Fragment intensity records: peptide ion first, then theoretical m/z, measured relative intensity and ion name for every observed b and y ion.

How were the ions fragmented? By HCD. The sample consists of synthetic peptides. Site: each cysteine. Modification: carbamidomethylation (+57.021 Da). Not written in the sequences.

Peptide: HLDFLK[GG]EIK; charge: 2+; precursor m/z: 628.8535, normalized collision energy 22
147.113; 13 [y1]
251.150; 72 [b2]
260.197; 22 [y2]
366.177; 14 [b3]
389.239; 5 [y3]
513.246; 4 [b4]
555.801; 13 [b8^2]
560.324; 6 [y8^2]
626.330; 10 [b5]
631.377; 5 [y4]
744.461; 4 [y5]
868.468; 6 [b6]
891.530; 18 [y6]
997.510; 20 [b7]
1006.557; 100 [y7]
1110.594; 18 [b8]
1119.641; 27 [y8]

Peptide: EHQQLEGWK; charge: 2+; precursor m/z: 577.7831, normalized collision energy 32
147.113; 42 [y1]
267.109; 100 [b2]
333.192; 15 [y2]
390.214; 50 [y3]
395.167; 21 [b3]
513.262; 67 [y8^2]
519.256; 31 [y4]
523.226; 13 [b4]
632.340; 29 [y5]
636.310; 13 [b5]
760.399; 42 [y6]
765.353; 10 [b6]
822.374; 12 [b7]
888.457; 94 [y7]

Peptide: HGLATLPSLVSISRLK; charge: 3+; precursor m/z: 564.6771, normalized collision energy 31
147.113; 3 [y1]
195.088; 7 [b2]
252.169; 2 [y4^2]
260.197; 2 [y2]
297.174; 1 [b6^2]
308.172; 5 [b3]
308.711; 2 [y5^2]
345.700; 4 [b7^2]
352.227; 9 [y6^2]
379.209; 4 [b4]
389.216; 6 [b8^2]
401.761; 10 [y7^2]
416.298; 3 [y3]
445.758; 3 [b9^2]
458.303; 3 [y8^2]
480.257; 13 [b5]
495.293; 2 [b10^2]
503.330; 19 [y4]
538.809; 1 [b11^2]
550.345; 19 [y10^2]
593.341; 56 [b6]
606.887; 1 [y11^2]
616.414; 21 [y5]
657.411; 1 [y12^2]
692.930; 3 [y13^2]
703.446; 100 [y6]
716.917; 2 [b14^2]
749.472; 2 [y14^2]
773.459; 1 [b15^2]
777.425; 26 [b8]
777.983; 4 [y15^2]
802.515; 48 [y7]
890.509; 21 [b9]
915.599; 9 [y8]
989.578; 2 [b10]
1002.631; 13 [y9]
1076.610; 1 [b11]
1099.683; 15 [y10]

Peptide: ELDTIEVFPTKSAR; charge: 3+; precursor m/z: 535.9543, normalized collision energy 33
175.119; 9 [y1]
243.134; 30 [b2]
246.156; 1 [y2]
281.669; 2 [y5^2]
330.195; 47 [y6^2]
333.188; 7 [y3]
358.161; 3 [b3]
403.730; 48 [y7^2]
453.264; 17 [y8^2]
459.209; 15 [b4]
461.283; 8 [y4]
517.785; 67 [y9^2]
562.331; 13 [y5]
574.327; 33 [y10^2]
624.851; 14 [y11^2]
637.337; 69 [b11^2]
659.383; 100 [y6]
682.364; 27 [y12^2]
806.452; 46 [y7]
905.520; 20 [y8]
1034.563; 19 [y9]
1147.647; 1 [y10]
1273.667; 4 [b11]

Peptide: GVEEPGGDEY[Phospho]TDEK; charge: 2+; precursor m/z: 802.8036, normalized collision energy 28
147.113; 2 [y1]
157.097; 23 [b2]
276.155; 6 [y2]
286.140; 21 [b3]
415.182; 11 [b4]
492.230; 4 [y4]
547.190; 2 [y9^2]
595.716; 100 [y10^2]
660.237; 4 [y11^2]
735.260; 6 [y5]
864.302; 6 [y6]
979.329; 4 [y7]
1036.351; 8 [y8]
1093.372; 15 [y9]
1190.425; 100 [y10]
1319.468; 2 [y11]

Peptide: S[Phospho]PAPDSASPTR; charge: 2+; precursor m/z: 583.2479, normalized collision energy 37
175.119; 8 [y1]
265.058; 15 [b2]
336.096; 14 [b3]
373.219; 5 [y3]
415.704; 8 [y8^2]
460.251; 5 [y4]
531.289; 5 [y5]
618.321; 32 [y6]
733.348; 14 [y7]
830.400; 100 [y8]
901.437; 6 [y9]

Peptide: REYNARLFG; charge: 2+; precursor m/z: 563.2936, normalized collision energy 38
223.108; 60 [y2]
282.132; 7 [b4^2]
286.151; 26 [b2]
317.651; 3 [b5^2]
395.701; 94 [b6^2]
449.214; 29 [b3]
452.243; 12 [b7^2]
492.293; 7 [y4]
525.778; 12 [b8^2]
634.294; 71 [b5]
677.373; 28 [y6]
840.436; 100 [y7]
969.479; 66 [y8]

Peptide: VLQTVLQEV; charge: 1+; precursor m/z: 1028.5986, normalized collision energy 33
118.086; 5 [y1]
213.160; 38 [b2]
341.218; 84 [b3]
375.187; 11 [y3]
442.266; 100 [b4]
488.271; 8 [y4]
541.334; 43 [b5]
654.419; 11 [b6]
782.477; 5 [b7]
911.520; 5 [b8]

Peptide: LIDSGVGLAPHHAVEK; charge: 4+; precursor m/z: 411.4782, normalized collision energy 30
147.113; 20 [y1]
227.175; 12 [b2]
273.149; 4 [y7^3]
276.155; 12 [y2]
292.164; 4 [y5^2]
296.828; 2 [y8^3]
342.202; 7 [b3]
360.693; 55 [y6^2]
375.224; 6 [y3]
409.219; 100 [y7^2]
429.234; 3 [b4]
444.738; 47 [y8^2]
446.261; 12 [y4]
486.256; 20 [b5]
501.280; 7 [y9^2]
529.791; 56 [y10^2]
530.793; 8 [b11^2]
579.325; 3 [y11^2]
583.320; 37 [y5]
585.324; 5 [b6]
607.836; 4 [y12^2]
642.346; 6 [b7]
651.352; 2 [y13^2]
708.865; 1 [y14^2]
720.379; 16 [y6]
755.430; 2 [b8]
817.432; 32 [y7]
888.469; 8 [y8]
1058.574; 3 [y10]

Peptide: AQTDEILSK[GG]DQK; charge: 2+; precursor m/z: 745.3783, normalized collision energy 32
147.113; 7 [y1]
200.103; 67 [b2]
275.171; 16 [y2]
301.151; 12 [b3]
390.198; 19 [y3]
416.178; 4 [b4]
545.220; 11 [b5]
632.336; 25 [y4]
658.304; 6 [b6]
719.368; 98 [y5]
832.452; 100 [y6]
945.536; 37 [y7]
1074.579; 27 [y8]
1189.606; 31 [y9]
1290.654; 65 [y10]

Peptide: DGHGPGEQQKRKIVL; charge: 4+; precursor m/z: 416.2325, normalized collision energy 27
132.102; 41 [y1]
173.056; 2 [b2]
231.170; 6 [y2]
310.115; 18 [b3]
325.630; 9 [b7^2]
338.226; 8 [y8^3]
367.136; 24 [b4]
381.240; 4 [y9^3]
432.598; 15 [y11^3]
440.225; 3 [b12^3]
442.806; 13 [y7^2]
451.605; 37 [y12^3]
477.920; 9 [b13^3]
497.291; 25 [y13^3]
506.835; 36 [y8^2]
510.943; 100 [b14^3]
516.299; 31 [y14^3]
521.210; 16 [b6]
571.356; 26 [y9^2]
599.867; 65 [y10^2]
648.393; 4 [y11^2]
650.253; 8 [b7]
676.904; 7 [y12^2]